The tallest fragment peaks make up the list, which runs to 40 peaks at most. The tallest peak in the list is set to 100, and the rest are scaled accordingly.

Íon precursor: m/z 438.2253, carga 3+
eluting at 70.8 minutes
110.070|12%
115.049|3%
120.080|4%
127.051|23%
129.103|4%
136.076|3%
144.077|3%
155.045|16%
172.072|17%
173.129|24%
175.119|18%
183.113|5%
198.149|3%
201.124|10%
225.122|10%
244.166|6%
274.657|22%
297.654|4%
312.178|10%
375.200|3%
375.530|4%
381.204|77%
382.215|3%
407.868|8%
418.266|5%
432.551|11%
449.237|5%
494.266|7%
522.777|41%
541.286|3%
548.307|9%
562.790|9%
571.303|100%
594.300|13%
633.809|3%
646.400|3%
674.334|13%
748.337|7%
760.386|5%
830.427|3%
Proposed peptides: {"GNPGARPDVHHR": "secure"}
PTMs: none
Theoretical neutral mass: 1311.6545 Da
Precursor mass error: -0.3 ppm
Explained intensity: 74%
Bond coverage: 8 of 11
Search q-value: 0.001
Protein: Low-affinity Fe(2+) transport protein (FET4, P40988)
Residues: 9-20
Species: Saccharomyces cerevisiae
Cleavage: one end was not made by the enzyme
Interpreted peaks: 110.07 imm(H), 144.08 a2, 155.05 b2-NH3, 172.07 b2, 175.12 y1, 225.12 y3^2, 274.66 y4^2, 312.18 y2, 381.20 y10^3, 432.55 precursor-NH3^3, 449.24 y3, 494.27 y8^2, 522.78 y9^2, 548.31 y4, 562.79 y10-NH3^2, 571.30 y10^2, 594.30 internal PGARPD, 748.34 b8-NH3, 760.39 y6

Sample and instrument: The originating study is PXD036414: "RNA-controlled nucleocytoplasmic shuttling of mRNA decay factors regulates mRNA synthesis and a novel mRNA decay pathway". The sample derives from Saccharomyces cerevisiae. Conditions of this sample: treatment: anti-FLAG pull-down (bait Xrn1-FLAG); extract: SDS-PAGE in-gel tryptic digest. Digestion enzyme: trypsin. Spectra from Q Exactive, fragmentation method HCD.